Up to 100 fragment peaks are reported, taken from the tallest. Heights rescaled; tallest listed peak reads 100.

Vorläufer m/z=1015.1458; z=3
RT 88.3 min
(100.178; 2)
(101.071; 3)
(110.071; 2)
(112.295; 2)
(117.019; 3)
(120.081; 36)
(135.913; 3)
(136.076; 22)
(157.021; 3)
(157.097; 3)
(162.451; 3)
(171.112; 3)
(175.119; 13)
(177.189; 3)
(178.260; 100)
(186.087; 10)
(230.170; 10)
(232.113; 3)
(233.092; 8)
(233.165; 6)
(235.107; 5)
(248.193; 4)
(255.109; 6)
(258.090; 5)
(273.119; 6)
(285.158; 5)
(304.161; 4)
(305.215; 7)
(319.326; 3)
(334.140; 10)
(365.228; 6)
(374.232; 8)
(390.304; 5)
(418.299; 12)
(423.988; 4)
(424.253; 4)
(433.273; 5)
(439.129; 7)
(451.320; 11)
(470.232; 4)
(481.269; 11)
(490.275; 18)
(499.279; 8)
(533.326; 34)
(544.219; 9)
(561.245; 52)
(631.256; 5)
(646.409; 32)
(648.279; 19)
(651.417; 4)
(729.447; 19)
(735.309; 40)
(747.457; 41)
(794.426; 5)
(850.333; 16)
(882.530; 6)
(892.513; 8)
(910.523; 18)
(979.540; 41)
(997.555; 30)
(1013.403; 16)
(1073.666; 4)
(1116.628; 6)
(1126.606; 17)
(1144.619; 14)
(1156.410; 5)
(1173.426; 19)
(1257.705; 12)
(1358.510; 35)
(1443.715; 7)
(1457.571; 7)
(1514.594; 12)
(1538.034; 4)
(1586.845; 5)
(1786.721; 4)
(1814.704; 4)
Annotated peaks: 101.071: Imm-Q, 120.081: Imm-F, 136.076: Imm-Y, 157.097: internal GV, 171.112: internal LG, 175.119: y1, 186.087: internal QG, 235.107: internal SF, 255.109: internal GSQ-H2O, 258.090: internal PC(+57.02), 273.119: internal GSQ, 285.158: internal QGV, 304.161: y2, 305.215: whole tag, 390.304: a1, 418.299: b1, 439.129: internal C(+57.02)YD, 533.326: b2, 544.219: y4-NH3, 561.245: y4, 631.256: y5-NH3, 646.409: b3, 648.279: y5, 729.447: b4-H2O, 735.309: y6, 747.457: b4, 850.333: y7, 882.530: a5, 892.513: b5-H2O, 910.523: b5, 979.540: b6-H2O, 997.555: b6, 1013.403: y8, 1116.628: a7, 1126.606: b7-H2O, 1144.619: b7, 1156.410: y9-NH3, 1173.426: y9, 1257.705: b8, 1358.510: y11, 1457.571: y12, 1514.594: y13, 1586.845: b12, 1786.721: y16
Candidates: {"(+304.21)-LDLTYSFLGSQGVGQC(+57.02)YDSSPC(+57.02)ER": "99%"}
Modified residues: a TMTpro tag on the N-terminus, carbamidomethylation on C16 and carbamidomethylation on C22 | Elemental formula: C124[13C]7H200N32[15N]2O45S2 | Calculated monoisotopic mass: 3042.4024 Da | Bonds covered: 19 of 23 | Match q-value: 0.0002 | Neutral mass: 3042.416 Da | Stretches of unproven order: G9-Q11, G14-Q15, P21-C22

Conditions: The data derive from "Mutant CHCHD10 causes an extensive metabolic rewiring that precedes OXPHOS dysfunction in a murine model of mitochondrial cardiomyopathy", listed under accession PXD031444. Sample: Mus musculus. Digestion of the proteins employed trypsin. Setup: Orbitrap Fusion Lumos, HCD.